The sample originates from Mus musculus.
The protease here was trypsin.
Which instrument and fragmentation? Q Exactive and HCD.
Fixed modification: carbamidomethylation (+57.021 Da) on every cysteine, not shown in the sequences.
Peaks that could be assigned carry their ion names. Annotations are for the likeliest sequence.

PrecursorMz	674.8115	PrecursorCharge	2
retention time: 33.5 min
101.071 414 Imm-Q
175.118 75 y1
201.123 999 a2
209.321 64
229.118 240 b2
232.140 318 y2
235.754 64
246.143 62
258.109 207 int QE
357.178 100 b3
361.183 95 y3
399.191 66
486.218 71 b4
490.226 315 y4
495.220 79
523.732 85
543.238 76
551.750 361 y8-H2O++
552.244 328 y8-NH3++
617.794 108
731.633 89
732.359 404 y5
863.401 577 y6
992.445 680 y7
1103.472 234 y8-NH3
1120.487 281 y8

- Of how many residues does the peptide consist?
  Residue count: 10.

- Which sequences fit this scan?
  DLQEMK[GG]EEGR 0.99